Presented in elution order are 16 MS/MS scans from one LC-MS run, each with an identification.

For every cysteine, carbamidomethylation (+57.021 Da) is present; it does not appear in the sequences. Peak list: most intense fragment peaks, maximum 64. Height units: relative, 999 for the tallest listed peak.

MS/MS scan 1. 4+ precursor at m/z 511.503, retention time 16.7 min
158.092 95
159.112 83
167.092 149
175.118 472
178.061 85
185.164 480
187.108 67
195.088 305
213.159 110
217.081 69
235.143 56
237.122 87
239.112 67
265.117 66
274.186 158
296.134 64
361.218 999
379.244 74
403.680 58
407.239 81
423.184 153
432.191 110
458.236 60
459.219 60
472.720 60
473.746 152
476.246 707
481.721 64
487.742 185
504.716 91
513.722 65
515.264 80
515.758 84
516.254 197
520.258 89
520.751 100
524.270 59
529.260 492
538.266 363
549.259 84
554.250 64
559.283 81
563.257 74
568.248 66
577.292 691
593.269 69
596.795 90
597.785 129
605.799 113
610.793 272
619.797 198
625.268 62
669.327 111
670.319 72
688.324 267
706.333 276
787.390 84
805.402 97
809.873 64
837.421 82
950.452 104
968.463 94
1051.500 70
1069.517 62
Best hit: LVGHTSQNHTYVETDSVR, 99%
Mods: none
Labelled peaks: 361.218 is y3, 476.246 is y4, 577.292 is y5, 529.260 is b10-H2O++, 185.164 is a2, 175.118 is y1, 538.266 is b10++, 195.088 is GH internal, 706.333 is y6, 610.793 is b11-H2O++, 688.324 is y6-H2O, 619.797 is b11++, 487.742 is b9++, 274.186 is y2, 167.092 is GH-CO internal, 669.327 is b12++, 213.159 is b2, 950.452 is y8-H2O, 805.402 is y7, 158.092 is y1-NH3, 968.463 is y8, 237.122 is TY-CO internal, 787.390 is y7-H2O, 159.112 is SV-CO internal, 837.421 is b8, 559.283 is y5-H2O, 407.239 is b4, 379.244 is a4, 1051.500 is y9-H2O, 217.081 is TD internal, 239.112 is HT internal, 187.108 is SV internal, 265.117 is TY internal, 296.134 is GHT internal, 809.873 is y14-H2O++, 1069.517 is y9, 458.236 is y4-H2O, 459.219 is y4-NH3

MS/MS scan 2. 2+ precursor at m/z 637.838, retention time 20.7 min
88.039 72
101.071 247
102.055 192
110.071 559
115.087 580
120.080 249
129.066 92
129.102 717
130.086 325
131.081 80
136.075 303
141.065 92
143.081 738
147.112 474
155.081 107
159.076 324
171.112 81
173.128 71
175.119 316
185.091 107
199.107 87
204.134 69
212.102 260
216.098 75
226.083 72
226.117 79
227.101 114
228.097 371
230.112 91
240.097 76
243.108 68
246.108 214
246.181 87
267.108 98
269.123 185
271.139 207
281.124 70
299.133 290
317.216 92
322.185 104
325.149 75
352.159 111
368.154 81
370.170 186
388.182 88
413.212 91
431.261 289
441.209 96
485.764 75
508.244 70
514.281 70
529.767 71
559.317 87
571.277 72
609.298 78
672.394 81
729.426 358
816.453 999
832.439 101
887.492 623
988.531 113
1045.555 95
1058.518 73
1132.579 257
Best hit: AASGTASGLQNAVK, 99%
Mods: none
Labelled peaks: 816.453 is y8, 143.081 is b2, 129.102 is y1-H2O, 887.492 is y9, 115.087 is a2, 147.112 is y1, 228.097 is SGT-H2O internal, 729.426 is y7, 130.086 is y1-NH3, 159.076 is AS internal, 431.261 is y4, 212.102 is b3-H2O, 1132.579 is y12, 101.071 is Imm-Q, 246.108 is SGT internal, 370.170 is b5-H2O, 269.123 is b4-H2O, 988.531 is y10, 441.209 is b6-H2O, 1045.555 is y11, 141.065 is AS-H2O internal, 317.216 is y3, 413.212 is GLQN internal, 230.112 is b3, 388.182 is b5, 559.317 is y5, 246.181 is y2, 672.394 is y6, 171.112 is GL internal, 131.081 is AS-CO internal, 485.764 is y10-H2O++, 216.098 is ASG internal, 514.281 is y11-H2O++, 243.108 is QN internal

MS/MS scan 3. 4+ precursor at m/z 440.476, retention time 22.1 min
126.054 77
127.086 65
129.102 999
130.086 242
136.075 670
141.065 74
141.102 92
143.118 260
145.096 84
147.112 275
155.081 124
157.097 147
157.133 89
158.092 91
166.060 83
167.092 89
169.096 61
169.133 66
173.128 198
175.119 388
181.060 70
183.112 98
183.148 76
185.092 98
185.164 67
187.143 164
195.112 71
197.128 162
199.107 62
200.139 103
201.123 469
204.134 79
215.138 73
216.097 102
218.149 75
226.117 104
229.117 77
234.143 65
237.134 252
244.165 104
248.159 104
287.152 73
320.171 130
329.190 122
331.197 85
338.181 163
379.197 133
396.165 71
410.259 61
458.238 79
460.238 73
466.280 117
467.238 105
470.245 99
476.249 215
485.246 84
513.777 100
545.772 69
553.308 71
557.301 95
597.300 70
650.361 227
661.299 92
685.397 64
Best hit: VHTFIATSQIHM[Oxidation]ETK, 99%
Mods: oxidation on M12
Labelled peaks: 129.102 is y1-H2O, 147.112 is y1, 237.134 is b2, 130.086 is y1-NH3, 338.181 is b3, 320.171 is b3-H2O, 467.238 is b4-H2O, 248.159 is y2, 661.299 is y5, 485.246 is b4, 460.238 is y4-CH4SO, 597.300 is y5-CH4SO, 545.772 is y9++

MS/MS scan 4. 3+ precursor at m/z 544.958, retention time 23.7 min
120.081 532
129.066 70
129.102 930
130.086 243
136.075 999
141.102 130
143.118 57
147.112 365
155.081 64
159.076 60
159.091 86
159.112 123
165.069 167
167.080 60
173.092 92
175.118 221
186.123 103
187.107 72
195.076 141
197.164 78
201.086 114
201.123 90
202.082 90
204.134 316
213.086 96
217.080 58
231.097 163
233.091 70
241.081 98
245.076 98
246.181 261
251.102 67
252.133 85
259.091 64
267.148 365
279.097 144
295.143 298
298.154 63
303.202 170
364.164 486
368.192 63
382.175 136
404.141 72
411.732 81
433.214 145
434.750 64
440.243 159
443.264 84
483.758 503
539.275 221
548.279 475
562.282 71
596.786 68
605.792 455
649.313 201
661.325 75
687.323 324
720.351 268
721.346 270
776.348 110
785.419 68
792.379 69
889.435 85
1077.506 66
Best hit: KLWKDEIASNSDVK, 90%
Mods: none
Labelled peaks: 129.102 is y1-H2O, 147.112 is y1, 720.351 is y7, 246.181 is y2, 130.086 is y1-NH3, 649.313 is y6, 159.091 is Imm-W, 562.282 is y5, 1077.506 is y10

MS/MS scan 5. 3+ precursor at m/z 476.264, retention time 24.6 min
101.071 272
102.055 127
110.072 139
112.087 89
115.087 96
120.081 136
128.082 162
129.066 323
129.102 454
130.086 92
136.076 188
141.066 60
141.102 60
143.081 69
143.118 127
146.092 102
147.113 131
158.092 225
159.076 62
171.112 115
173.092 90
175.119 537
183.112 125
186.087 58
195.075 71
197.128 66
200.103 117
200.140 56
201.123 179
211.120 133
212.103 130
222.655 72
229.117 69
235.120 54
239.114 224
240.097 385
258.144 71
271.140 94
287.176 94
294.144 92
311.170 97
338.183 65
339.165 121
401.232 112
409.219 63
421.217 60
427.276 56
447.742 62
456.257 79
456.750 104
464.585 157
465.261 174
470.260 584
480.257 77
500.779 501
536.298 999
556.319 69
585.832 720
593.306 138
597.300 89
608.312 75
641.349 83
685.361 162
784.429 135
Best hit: QQVAAQVEELRR, 99%
Mods: none
Labelled peaks: 536.298 is y9++, 585.832 is y10++, 470.260 is precursor-H2O+++, 175.119 is y1, 500.779 is y8++, 240.097 is b2-NH3, 101.071 is a1, 158.092 is y1-NH3, 239.114 is b2-H2O, 201.123 is VE-CO internal, 465.261 is y7++, 685.361 is y5-NH3, 784.429 is y6-NH3, 143.118 is VA-CO internal, 102.055 is Imm-E, 339.165 is b3-NH3, 200.103 is AQ internal, 171.112 is VA internal, 401.232 is y6++, 456.750 is y7-NH3++, 115.087 is AA-CO internal, 271.140 is AAQ internal, 287.176 is y4++, 112.087 is Imm-R-NH3, 641.349 is y11-NH3++, 456.257 is y7-H2O++, 480.257 is b5-H2O, 608.312 is b6-H2O, 222.655 is y3++, 143.081 is AA internal, 229.117 is VE internal, 556.319 is y4-NH3, 338.183 is b3-H2O, 409.219 is b4-H2O, 427.276 is y3-NH3

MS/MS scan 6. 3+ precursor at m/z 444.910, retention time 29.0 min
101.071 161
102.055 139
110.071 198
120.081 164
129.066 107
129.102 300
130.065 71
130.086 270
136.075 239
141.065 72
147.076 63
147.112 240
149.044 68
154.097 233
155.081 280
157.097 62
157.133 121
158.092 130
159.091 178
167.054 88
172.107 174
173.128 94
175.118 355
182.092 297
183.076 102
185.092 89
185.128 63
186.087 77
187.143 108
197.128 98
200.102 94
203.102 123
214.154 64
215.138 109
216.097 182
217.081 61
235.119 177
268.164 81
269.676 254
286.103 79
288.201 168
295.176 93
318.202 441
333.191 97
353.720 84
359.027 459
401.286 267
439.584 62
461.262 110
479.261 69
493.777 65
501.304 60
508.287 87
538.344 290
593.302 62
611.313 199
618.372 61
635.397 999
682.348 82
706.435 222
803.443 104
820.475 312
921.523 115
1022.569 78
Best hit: ISSELNKEVWK, 90%
Mods: none
Labelled peaks: 129.102 is y1-H2O, 130.086 is y1-NH3, 147.112 is y1, 159.091 is Imm-W, 102.055 is Imm-E, 803.443 is y6, 333.191 is y2, 173.128 is a2
Apparently also in the isolation window: QAITTNAPHLLR [z=3] - 175.118 is y1, 200.102 is b2, 288.201 is y2, 401.286 is y3, 538.344 is y4, 635.397 is y5, 706.435 is y6, 820.475 is y7, 921.523 is y8, 1022.569 is y9

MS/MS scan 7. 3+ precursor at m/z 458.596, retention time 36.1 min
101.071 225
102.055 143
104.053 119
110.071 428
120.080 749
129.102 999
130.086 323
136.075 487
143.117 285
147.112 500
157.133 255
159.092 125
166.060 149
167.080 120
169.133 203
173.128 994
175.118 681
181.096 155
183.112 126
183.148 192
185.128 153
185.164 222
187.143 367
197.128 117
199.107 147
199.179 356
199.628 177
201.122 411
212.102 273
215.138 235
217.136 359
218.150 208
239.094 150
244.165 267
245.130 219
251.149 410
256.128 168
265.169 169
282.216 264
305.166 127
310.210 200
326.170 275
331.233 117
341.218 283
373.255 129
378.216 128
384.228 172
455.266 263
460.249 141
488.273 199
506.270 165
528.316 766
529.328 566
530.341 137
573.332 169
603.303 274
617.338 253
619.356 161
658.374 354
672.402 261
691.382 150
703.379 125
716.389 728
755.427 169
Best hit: IHPSALPPLDVSK, 90%
Mods: none
Labelled peaks: 129.102 is y1-H2O, 147.112 is y1, 110.071 is Imm-H, 251.149 is b2, 658.374 is y6, 130.086 is y1-NH3, 755.427 is y7, 506.270 is b5, 619.356 is b6, 378.216 is y7++

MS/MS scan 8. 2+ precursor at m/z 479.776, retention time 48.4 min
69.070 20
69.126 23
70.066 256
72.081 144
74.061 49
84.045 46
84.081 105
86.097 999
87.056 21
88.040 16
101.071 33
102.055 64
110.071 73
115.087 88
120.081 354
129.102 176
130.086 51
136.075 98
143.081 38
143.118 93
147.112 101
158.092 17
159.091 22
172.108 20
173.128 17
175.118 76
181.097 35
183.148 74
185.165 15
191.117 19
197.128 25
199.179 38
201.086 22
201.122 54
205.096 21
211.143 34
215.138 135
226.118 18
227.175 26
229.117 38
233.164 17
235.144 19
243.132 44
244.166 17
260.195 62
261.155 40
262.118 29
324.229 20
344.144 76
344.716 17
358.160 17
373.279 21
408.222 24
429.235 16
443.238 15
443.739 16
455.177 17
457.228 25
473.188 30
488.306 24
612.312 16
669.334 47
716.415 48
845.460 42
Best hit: LEDIDILK, 99%
Mods: none
Labelled peaks: 86.097 is Imm-L/I, 129.102 is y1-H2O, 215.138 is a2, 84.081 is Imm-K-NH3, 147.112 is y1, 344.144 is DID internal, 102.055 is Imm-E, 260.195 is y2, 130.086 is y1-NH3, 716.415 is y6, 84.045 is Imm-E-H2O, 243.132 is b2, 845.460 is y7, 473.188 is EDID internal, 457.228 is DIDI internal, 488.306 is y4, 373.279 is y3, 358.160 is b3, 88.040 is Imm-D

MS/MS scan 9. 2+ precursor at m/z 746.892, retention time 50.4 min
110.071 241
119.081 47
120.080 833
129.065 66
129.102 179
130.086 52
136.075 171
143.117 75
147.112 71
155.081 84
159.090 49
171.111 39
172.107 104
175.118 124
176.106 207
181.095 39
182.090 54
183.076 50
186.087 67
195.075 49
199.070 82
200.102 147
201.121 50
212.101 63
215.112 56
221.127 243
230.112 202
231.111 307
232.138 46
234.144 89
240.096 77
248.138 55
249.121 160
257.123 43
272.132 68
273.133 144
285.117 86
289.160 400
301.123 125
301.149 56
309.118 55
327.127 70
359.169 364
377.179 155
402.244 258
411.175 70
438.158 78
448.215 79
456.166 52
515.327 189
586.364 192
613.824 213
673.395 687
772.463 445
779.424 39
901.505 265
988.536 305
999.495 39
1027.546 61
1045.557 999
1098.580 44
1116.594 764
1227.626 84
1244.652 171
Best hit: HYQATIGIDFLSK, 90%
Mods: none
Labelled peaks: 120.080 is Imm-F, 110.071 is Imm-H, 129.102 is y1-H2O, 136.075 is Imm-Y, 273.133 is a2, 234.144 is y2, 147.112 is y1, 411.175 is b3-H2O, 130.086 is y1-NH3, 779.424 is y7, 999.495 is b9

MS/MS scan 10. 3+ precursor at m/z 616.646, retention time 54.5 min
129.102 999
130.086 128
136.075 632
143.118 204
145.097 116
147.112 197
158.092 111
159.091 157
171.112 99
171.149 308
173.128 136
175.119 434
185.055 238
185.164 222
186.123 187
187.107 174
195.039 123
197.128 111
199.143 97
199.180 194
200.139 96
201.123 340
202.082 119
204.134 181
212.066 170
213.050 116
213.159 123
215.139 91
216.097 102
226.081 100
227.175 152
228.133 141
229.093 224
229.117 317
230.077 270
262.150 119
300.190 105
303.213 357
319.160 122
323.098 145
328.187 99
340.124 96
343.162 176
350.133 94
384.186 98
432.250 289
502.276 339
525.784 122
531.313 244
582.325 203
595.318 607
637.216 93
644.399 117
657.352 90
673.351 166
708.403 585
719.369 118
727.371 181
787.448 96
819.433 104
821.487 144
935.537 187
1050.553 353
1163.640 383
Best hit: DNQNNVLDNLLYEKR, 99%
Mods: none
Labelled peaks: 136.075 is Imm-Y, 595.318 is y4, 708.403 is y5, 175.119 is y1, 1163.640 is y9, 303.213 is y2, 1050.553 is y8, 230.077 is b2, 582.325 is y9++, 935.537 is y7, 343.162 is LDN internal, 212.066 is b2-H2O, 821.487 is y6, 525.784 is y8++, 202.082 is a2, 213.050 is b2-NH3, 158.092 is y1-NH3, 328.187 is VLD internal, 340.124 is b3-H2O

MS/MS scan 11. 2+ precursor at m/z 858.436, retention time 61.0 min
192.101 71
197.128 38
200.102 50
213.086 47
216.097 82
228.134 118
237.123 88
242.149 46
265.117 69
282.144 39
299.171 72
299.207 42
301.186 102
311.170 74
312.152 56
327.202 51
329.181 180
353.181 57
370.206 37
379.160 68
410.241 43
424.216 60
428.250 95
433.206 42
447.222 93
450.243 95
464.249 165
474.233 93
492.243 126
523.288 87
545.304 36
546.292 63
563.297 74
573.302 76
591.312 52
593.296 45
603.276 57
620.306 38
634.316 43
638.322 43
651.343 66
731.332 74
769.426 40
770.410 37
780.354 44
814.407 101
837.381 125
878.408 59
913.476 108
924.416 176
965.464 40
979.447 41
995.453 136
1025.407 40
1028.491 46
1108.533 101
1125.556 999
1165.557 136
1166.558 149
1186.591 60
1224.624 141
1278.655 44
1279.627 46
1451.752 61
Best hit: YTGGLVPDVYQQFTK, 99%
Mods: none
Labelled peaks: 1125.556 is y9, 329.181 is TGGL internal, 464.249 is a5, 1224.624 is y10, 492.243 is b5, 228.134 is GGL internal, 913.476 is y7, 814.407 is y6, 1108.533 is y9-NH3, 474.233 is b5-H2O, 237.123 is a2, 523.288 is y4, 216.097 is TGG internal, 573.302 is b6-H2O, 731.332 is PDVYQQ internal, 265.117 is b2, 379.160 is b4, 651.343 is y5, 1451.752 is y13, 603.276 is PDVYQ internal, 312.152 is VPD internal, 591.312 is b6, 327.202 is GGLV internal, 213.086 is PD internal, 1028.491 is y8, 634.316 is y5-NH3, 197.128 is VP internal

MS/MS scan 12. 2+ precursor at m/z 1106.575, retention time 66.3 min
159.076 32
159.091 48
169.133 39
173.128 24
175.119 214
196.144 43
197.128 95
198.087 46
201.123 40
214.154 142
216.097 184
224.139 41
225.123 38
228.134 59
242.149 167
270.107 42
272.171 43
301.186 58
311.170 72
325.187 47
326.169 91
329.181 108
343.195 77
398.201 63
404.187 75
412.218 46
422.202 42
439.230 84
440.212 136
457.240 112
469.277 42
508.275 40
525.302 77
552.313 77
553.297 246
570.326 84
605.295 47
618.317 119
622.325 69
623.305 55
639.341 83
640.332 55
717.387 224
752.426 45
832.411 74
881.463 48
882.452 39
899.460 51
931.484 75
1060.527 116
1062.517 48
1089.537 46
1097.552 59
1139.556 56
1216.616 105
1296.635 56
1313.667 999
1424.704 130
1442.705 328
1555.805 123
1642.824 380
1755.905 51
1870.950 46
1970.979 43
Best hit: QITNISIEPGVEVDVTINDR, 99%
Mods: none
Labelled peaks: 1313.667 is y12, 1642.824 is y15, 1442.705 is y13, 553.297 is b5-NH3, 717.387 is y6, 175.119 is y1, 216.097 is TN internal, 242.149 is b2, 214.154 is a2, 440.212 is b4-NH3, 1424.704 is y13-H2O, 1555.805 is y14, 618.317 is y5, 1060.527 is y9, 457.240 is b4, 329.181 is ITN internal, 1216.616 is y11, 326.169 is b3-NH3, 439.230 is b4-H2O, 570.326 is b5, 639.341 is b6-H2O, 552.313 is b5-H2O, 343.195 is b3, 931.484 is y8, 404.187 is y3, 832.411 is y7, 311.170 is ITN-H2O internal, 228.134 is NI internal, 1296.635 is y12-NH3, 640.332 is b6-NH3, 1755.905 is y16, 881.463 is b8-H2O, 325.187 is b3-H2O, 198.087 is TN-H2O internal, 752.426 is b7-H2O, 1970.979 is y18, 224.139 is b2-H2O, 201.123 is IS internal, 882.452 is b8-NH3, 225.123 is b2-NH3, 173.128 is IS-CO internal

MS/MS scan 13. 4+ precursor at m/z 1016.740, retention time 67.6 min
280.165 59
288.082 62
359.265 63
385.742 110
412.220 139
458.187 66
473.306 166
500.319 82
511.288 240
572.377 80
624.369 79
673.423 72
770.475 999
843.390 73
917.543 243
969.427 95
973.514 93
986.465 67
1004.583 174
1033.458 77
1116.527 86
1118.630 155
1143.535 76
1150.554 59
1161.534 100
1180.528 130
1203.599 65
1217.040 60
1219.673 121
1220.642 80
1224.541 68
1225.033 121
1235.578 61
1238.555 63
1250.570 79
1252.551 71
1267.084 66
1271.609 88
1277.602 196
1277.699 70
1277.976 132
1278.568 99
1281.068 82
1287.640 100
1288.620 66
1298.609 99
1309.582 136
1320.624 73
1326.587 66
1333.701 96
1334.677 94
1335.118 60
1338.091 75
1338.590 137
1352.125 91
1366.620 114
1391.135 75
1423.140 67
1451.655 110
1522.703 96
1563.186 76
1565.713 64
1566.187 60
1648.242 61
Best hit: AVGDDVDVYSFRGDEEREFVM[Oxidation]ANLNTNSFPTVNVIK, 90%
Mods: oxidation on M21
Labelled peaks: 770.475 is y7, 917.543 is y8, 511.288 is PTVNV internal, 1004.583 is y9, 473.306 is y4, 1118.630 is y10, 412.220 is PTVN internal, 1309.582 is b23++, 1219.673 is y11, 385.742 is y7++, 1298.609 is y34+++, 1333.701 is y12, 572.377 is y5, 624.369 is PTVNVI internal, 1143.535 is b20++, 673.423 is y6, 1252.551 is b22++, 1423.140 is b25++, 458.187 is b5, 359.265 is y3, 288.082 is GDD internal, 1217.040 is b21++

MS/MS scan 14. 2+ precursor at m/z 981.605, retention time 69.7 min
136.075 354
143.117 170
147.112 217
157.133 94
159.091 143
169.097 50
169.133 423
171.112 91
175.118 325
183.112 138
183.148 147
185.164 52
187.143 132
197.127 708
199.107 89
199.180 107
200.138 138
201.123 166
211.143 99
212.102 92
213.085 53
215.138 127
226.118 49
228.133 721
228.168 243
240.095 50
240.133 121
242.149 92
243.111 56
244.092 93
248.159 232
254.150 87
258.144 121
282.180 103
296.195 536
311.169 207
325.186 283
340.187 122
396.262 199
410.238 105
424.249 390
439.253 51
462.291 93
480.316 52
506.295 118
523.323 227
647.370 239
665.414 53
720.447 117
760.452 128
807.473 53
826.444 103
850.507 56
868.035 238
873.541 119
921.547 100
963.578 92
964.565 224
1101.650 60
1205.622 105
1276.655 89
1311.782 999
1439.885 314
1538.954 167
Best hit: LNPVVKPLEVLLGQTITK, 99%
Mods: none
Labelled peaks: 1311.782 is y12, 228.133 is b2, 197.127 is PV internal, 296.195 is PVV internal, 169.133 is PV-CO internal, 424.249 is b4, 1439.885 is y13, 325.186 is b3, 228.168 is VK internal, 647.370 is y6, 868.035 is y16++, 248.159 is y2, 523.323 is b5, 147.112 is y1, 311.169 is NPV internal, 396.262 is a4, 143.117 is LG-CO internal, 1538.954 is y14, 183.148 is PL-CO internal, 200.138 is a2, 187.143 is TI-CO internal, 760.452 is y7, 215.138 is TI internal, 340.187 is PLE internal, 873.541 is y8, 506.295 is b5-NH3, 720.447 is y13++, 410.238 is NPVV internal, 211.143 is PL internal, 462.291 is y4, 212.102 is NP internal, 171.112 is LG internal, 1101.650 is y10, 439.253 is PLEV internal

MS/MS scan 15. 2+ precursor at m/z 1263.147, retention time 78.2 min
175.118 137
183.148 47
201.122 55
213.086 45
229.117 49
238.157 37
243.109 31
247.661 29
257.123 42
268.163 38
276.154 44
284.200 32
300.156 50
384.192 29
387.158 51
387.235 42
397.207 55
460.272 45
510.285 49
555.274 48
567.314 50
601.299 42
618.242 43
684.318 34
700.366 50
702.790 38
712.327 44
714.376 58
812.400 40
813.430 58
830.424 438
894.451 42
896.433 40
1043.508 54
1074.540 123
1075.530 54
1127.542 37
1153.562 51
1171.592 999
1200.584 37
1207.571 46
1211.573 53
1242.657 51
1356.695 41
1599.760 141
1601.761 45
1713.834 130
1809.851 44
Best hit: VFGPLGEIINENAPPFPSGEALEK, 90%
Mods: none
Labelled peaks: 1171.592 is y11, 830.424 is y8, 1599.760 is y15, 1074.540 is y10, 397.207 is PLGE internal, 300.156 is LGE internal, 700.366 is b7, 555.274 is PSGEAL internal, 460.272 is y4, 276.154 is y2, 1356.695 is y13, 812.400 is y8-H2O, 268.163 is GPL internal

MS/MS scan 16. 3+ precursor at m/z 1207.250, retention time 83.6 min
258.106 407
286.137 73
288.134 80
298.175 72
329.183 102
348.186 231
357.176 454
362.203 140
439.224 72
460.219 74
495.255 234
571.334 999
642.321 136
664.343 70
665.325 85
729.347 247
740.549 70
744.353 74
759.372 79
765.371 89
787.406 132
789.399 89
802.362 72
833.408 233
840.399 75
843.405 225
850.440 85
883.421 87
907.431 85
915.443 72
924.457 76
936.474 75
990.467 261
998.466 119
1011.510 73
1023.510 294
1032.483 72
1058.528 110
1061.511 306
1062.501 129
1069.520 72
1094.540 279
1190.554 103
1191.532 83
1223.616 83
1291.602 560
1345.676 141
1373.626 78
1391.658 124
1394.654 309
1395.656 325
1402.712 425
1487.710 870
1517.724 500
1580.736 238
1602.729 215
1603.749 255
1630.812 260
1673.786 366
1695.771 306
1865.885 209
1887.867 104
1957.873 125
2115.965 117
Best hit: QKEAPQPAPIVESEEVDVADPVTEAFNSFFGSGK, 90%
Mods: none
Labelled peaks: 1487.710 is y14, 1291.602 is y12, 1673.786 is y16, 1061.511 is y10, 990.467 is y9, 729.347 is y7, 495.255 is y5, 833.408 is b8-NH3, 348.186 is y4, 843.405 is y8, 1602.729 is y15, 642.321 is y6, 2115.965 is y20, 1058.528 is b20-NH3++, 1887.867 is y18, 1190.554 is y11, 329.183 is KEA internal, 850.440 is b8, 665.325 is b6-NH3, 1373.626 is y13-NH3, 924.457 is b17++, 744.353 is y14++, 286.137 is DVA internal, 439.224 is b4-H2O, 298.175 is PVT internal, 915.443 is b17-H2O++, 664.343 is b6-H2O

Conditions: Biological source: Phaeodactylum tricornutum. The study follows the in vivo localisation of fluorescently tagged iron starvation induced proteins in the diatom Phaeodactylum tricornutum under different iron sources and iron status. A global proteomic analysis compared iron-deficient cells with iron-deficient cells exposed to the siderophore-analogue gallium-desferrichrome (Ga(III)-DFCH) to identify cellular responses to siderophores. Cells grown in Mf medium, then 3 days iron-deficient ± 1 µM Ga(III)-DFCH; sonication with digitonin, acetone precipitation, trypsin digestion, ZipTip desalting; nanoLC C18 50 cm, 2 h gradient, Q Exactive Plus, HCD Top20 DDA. Conditions of this sample: material: cells. Digest: trypsin. Instrument used: Q Exactive Plus.